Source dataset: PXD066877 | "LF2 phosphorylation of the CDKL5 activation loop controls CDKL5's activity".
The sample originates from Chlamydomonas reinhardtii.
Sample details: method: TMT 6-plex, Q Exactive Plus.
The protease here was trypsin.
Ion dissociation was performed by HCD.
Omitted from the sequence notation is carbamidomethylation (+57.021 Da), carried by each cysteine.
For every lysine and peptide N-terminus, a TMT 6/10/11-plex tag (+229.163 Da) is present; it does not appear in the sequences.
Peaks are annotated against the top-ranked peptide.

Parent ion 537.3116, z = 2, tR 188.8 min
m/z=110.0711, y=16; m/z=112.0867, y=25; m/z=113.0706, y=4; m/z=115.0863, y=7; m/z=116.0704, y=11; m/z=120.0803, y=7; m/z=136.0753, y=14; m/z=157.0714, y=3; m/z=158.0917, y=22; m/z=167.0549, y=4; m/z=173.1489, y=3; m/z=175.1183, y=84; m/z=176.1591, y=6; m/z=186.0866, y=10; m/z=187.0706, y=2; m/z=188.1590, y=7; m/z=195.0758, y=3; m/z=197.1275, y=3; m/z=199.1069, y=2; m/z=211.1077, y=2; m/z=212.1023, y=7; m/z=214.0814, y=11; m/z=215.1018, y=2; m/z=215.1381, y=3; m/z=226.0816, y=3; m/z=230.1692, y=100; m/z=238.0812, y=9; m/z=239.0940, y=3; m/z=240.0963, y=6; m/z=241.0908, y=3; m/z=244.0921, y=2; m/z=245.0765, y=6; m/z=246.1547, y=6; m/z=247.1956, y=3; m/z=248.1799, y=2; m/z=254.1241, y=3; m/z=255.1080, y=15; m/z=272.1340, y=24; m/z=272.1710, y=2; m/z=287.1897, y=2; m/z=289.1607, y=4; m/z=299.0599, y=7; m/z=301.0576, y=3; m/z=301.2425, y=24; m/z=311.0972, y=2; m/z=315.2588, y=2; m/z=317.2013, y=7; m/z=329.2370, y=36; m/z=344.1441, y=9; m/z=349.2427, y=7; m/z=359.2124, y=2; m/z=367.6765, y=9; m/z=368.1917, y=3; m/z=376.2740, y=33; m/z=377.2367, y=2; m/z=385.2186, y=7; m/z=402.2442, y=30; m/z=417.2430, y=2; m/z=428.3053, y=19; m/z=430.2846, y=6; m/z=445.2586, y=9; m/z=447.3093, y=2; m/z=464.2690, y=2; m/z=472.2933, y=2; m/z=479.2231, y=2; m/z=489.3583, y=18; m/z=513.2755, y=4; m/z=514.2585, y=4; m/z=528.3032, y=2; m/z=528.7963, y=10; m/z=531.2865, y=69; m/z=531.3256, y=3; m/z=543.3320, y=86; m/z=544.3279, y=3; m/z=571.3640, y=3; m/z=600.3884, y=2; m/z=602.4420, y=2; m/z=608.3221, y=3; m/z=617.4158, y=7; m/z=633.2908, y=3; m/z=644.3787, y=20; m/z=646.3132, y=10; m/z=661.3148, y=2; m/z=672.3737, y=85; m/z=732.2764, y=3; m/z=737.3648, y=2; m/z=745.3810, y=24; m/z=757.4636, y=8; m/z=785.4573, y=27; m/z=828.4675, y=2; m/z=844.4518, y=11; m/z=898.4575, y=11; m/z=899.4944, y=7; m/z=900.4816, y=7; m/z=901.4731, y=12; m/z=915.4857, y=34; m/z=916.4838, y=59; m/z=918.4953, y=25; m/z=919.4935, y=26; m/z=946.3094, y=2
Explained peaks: [(175.1183, "y1"), (289.1607, "y2"), (402.2442, "y3"), (531.2865, "y4"), (646.3132, "y5"), (745.3810, "y6"), (329.2370, "b1"), (428.3053, "b2"), (543.3320, "b3"), (672.3737, "b4"), (785.4573, "b5"), (899.4944, "b6"), (158.0917, "y1-NH3"), (272.1340, "y2-NH3"), (385.2186, "y3-NH3"), (513.2755, "y4-H2O"), (514.2585, "y4-NH3"), (301.2425, "a1"), (644.3787, "a4"), (757.4636, "a5"), (528.3032, "parent-H2O++"), (528.7963, "parent-NH3++"), (215.1018, "int VD"), (245.0765, "int DE"), (344.1441, "int VDE"), (112.0867, "Imm-R-NH3"), (230.1692, "tag ion")]
Peptide matches: {"VVDELNR": "almost certain"}
PTMs: only the fixed ones
Share of listed intensity explained: 58%
Cleavages seen: 6 of 6
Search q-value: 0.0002
Species: Chlamydomonas reinhardtii
Measured neutral mass: 1072.609 Da